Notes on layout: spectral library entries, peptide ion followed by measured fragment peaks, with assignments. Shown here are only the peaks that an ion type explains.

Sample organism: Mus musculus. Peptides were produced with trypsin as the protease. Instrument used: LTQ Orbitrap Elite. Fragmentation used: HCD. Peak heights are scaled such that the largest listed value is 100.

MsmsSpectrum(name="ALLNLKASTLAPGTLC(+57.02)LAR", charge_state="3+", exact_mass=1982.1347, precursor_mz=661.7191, mz=[155.081, 157.133, 175.118, 185.128, 187.143, 197.128, 215.138, 228.134, 256.130, 341.219, 359.241, 412.255, 435.237, 444.243, 479.760, 497.347, 519.273, 525.341, 632.357, 724.477, 733.400, 772.415, 790.426, 869.464, 887.478, 894.542, 912.552, 958.516, 1007.621, 1025.634, 1096.668], intensity=[6, 15, 14, 12, 14, 5, 14, 5, 5, 5, 4, 6, 28, 78, 8, 4, 13, 7, 11, 5, 9, 4, 29, 8, 100, 13, 15, 10, 4, 6, 6], label=["int(PG)", "a2", "y1", "b2", "int(TL-28)", "int(TL-18)", "int(TL)", "int(LN)", "int(PGT)", "int(LLN)", "y3", "b4", "y8-18^2", "y8^2", "y9^2", "a5", "y4", "b5", "y5", "b7", "y6", "y7-18", "y7", "y8-18", "y8", "b9-18", "b9", "y9", "b10-18", "b10", "b11"])
Match confidence: 99%

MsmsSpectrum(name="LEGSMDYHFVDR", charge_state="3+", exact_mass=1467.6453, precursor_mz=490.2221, mz=[120.081, 136.076, 175.119, 215.139, 243.134, 247.075, 290.146, 301.130, 337.175, 389.215, 391.129, 418.707, 476.220, 536.283, 541.740, 585.256, 604.762, 613.767, 669.283, 673.342, 678.291, 836.404, 951.431, 1082.469], intensity=[18, 36, 58, 100, 35, 10, 13, 11, 29, 24, 11, 34, 20, 74, 24, 21, 15, 97, 40, 62, 25, 29, 39, 10], label=["imm F", "imm Y", "y1", "a2", "b2", "int(MD)", "y2", "int(YH)", "y5^2", "y3", "int(GSMD)", "y6^2", "y7^2", "y4", "y8^2", "y9^2", "y10-18^2", "y10^2", "y11-18^2", "y5", "y11^2", "y6", "y7", "y8"])
Match confidence: 99%

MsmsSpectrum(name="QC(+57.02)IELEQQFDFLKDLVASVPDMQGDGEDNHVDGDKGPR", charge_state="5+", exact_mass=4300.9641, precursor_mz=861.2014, mz=[120.081, 175.119, 213.087, 243.133, 272.071, 289.096, 329.193, 344.129, 385.155, 457.288, 472.187, 514.197, 531.223, 629.336, 644.235, 680.288, 698.316, 744.362, 755.828, 756.333, 773.352, 784.339, 839.364, 839.857, 843.427, 848.369, 888.912, 897.919, 913.888, 954.460, 971.407, 971.905, 980.490, 1010.920, 1011.423, 1019.926, 1029.461, 1074.029, 1094.533, 1209.559], intensity=[12, 4, 18, 4, 5, 6, 8, 8, 6, 30, 8, 12, 6, 17, 7, 53, 11, 13, 6, 8, 9, 26, 5, 13, 13, 8, 8, 23, 18, 11, 8, 12, 6, 10, 23, 100, 5, 5, 8, 5], label=["imm F", "y1", "int(PD)", "int(IE)", "b2-17", "b2", "y3", "int(PDM)", "b3-17", "y4", "int(PDMQ)", "b4-17", "b4", "y6", "int(PDMQGD)", "y19^3", "y13^2", "y7", "y14^2", "y14^2 iso1", "b6", "y15^2", "y16-18^2", "y16-17^2", "y8", "y16^2", "b14-18^2", "b14^2", "y17^2", "b15^2", "y18^2", "y18^2 iso1", "y9", "y19-18^2", "y19-17^2", "y19^2", "b8", "b18-18^2", "y10", "y11"])
Match confidence: 99%

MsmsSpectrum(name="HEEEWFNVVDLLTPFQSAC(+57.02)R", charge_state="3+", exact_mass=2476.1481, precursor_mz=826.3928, mz=[120.080, 159.091, 175.118, 215.139, 217.133, 227.175, 245.129, 262.118, 267.108, 314.171, 373.185, 428.214, 429.674, 433.203, 483.728, 486.696, 493.219, 525.193, 536.230, 585.764, 621.279, 643.277, 699.821, 711.274, 768.347, 806.887, 807.388, 858.342, 865.399, 966.448, 972.384, 1061.521, 1071.454, 1079.531, 1170.531, 1192.613, 1285.549, 1289.624, 1307.644, 1398.640, 1406.711], intensity=[9, 3, 4, 5, 5, 3, 3, 5, 3, 4, 3, 4, 6, 21, 7, 12, 6, 6, 29, 9, 7, 7, 3, 14, 7, 5, 7, 14, 100, 54, 32, 4, 24, 20, 7, 4, 36, 4, 12, 11, 4], label=["imm F", "imm W", "y1", "int(LT)", "int(PF-28)", "int(LL)", "int(PF)", "int(FN)", "b2", "int(VVD)", "int(PFQ)", "int(NVVD)", "b6^2", "y7^2", "y8^2", "b7^2", "y4", "b4", "b8^2", "b9^2", "y5", "b10^2", "b11^2", "b5", "y6", "b13^2", "b13^2 iso1", "b6", "y7", "y8", "b7", "y9-18", "b8", "y9", "b9", "y10", "b10", "y11-18", "y11", "b11", "y12"])
Match confidence: 99%